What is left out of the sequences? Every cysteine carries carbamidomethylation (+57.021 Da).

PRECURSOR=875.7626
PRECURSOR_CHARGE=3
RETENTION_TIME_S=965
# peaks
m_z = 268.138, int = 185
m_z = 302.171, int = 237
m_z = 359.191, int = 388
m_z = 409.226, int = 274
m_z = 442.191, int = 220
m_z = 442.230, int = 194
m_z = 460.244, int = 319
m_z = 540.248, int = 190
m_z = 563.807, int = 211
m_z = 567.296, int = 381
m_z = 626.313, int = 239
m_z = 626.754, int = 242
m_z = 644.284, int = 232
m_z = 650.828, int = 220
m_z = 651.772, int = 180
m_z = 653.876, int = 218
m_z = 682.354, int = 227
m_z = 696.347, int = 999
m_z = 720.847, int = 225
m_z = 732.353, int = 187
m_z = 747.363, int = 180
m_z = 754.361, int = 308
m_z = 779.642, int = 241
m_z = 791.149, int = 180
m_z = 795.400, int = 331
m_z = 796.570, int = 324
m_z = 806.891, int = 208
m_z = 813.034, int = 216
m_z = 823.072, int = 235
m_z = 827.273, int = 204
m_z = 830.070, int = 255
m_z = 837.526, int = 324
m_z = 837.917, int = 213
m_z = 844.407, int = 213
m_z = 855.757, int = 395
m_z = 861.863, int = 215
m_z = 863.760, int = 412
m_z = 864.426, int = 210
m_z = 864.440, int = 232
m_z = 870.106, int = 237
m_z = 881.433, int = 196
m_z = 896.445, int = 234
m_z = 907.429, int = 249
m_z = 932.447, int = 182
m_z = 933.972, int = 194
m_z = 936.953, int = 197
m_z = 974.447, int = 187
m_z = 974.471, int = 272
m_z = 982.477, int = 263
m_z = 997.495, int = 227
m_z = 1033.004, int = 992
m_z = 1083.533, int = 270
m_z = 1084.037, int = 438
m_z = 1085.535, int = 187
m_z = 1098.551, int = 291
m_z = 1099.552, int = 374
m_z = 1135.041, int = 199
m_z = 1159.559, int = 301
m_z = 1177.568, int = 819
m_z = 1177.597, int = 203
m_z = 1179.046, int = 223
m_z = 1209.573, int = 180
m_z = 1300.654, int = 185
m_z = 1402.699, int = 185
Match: SALSTTTTTSATTTTTTTTVETGPHR (confidence 99%)
Modifications: none; Precursor mass error: -4.5 ppm; Matched intensity: 48%; Cleavages seen: 16 of 25
Assigned peaks: {"409.23": "y3 +PHR", "567.30": "y5 +TG", "696.35": "y6 +E", "795.40": "y7 +V", "896.45": "y8 +T", "997.50": "y9 +T", "1098.55": "y10 +T", "1300.65": "y12 +TT", "650.83": "y12^2+", "837.92": "y16^2+", "881.43": "y17^2+ +S", "982.48": "y19^2+ +TT", "1033.00": "y20^2+ +T", "1083.53": "y21^2+ +T", "1177.57": "y23^2+ +ST", "823.07": "y24^3+ +L", "359.19": "b4", "460.24": "b5 +T", "864.43": "b9", "442.23": "b5-H2O", "870.11": "precursor-NH3^3+", "302.17": "internal LST", "1084.04": "y21^2+ M+1", "1099.55": "y10 M+1"}

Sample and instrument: Sample source (organism): Mus musculus. The sample: material: spleen macrophages; health: beta-thalassemia; genotype: Hbbth3/+ (heterozygous beta1/beta2 globin deletion). Digestion: trypsin. Analysis was carried out on timsTOF Pro 2.